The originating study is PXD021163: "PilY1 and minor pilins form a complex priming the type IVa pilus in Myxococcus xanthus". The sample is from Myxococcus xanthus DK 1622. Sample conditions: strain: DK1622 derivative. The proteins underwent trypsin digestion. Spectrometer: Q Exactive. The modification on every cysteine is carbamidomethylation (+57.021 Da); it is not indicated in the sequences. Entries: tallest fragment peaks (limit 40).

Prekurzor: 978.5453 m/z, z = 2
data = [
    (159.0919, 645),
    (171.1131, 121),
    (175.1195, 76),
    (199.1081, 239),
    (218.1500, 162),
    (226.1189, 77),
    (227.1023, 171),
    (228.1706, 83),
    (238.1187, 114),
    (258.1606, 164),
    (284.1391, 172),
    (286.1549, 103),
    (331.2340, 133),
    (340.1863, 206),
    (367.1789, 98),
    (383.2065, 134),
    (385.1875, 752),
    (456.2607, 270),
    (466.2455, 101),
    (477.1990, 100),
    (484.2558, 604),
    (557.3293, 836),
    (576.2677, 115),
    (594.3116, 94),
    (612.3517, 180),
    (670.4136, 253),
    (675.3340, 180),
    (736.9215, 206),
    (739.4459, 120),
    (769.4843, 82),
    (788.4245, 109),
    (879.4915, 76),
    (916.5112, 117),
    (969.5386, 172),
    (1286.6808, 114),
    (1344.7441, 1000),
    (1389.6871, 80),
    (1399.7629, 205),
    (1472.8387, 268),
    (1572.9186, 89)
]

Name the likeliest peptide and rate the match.
TPWVKPYTDVVLPELAK
Certainty: 99%

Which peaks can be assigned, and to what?
y2: 218.15
y3: 331.23
y5: 557.33
y6: 670.41
y7: 769.48
y12: 1344.74
y13: 1472.84
y13 2+: 736.92
y15 2+: 879.49
b2: 199.11
b3: 385.19
b4: 484.26
b5: 612.35
b10 2+: 594.31
b11: 1286.68
b12: 1399.76
b3-H2O: 367.18
b4-H2O: 466.25
a2: 171.11
a4: 456.26
precursor-H2O 2+: 969.54
internal PE: 227.10
internal VK: 228.17
internal WV-CO: 258.16
internal PW: 284.14
internal WV: 286.15
internal LPE: 340.19
internal PWV: 383.21
internal PYTD: 477.20
internal PYTDV: 576.27
internal PYTDVV: 675.33
immonium W: 159.09

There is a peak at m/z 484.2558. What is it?
It is b4 at m/z 484.2558: the first 4 residues (TPWV), charge 1+.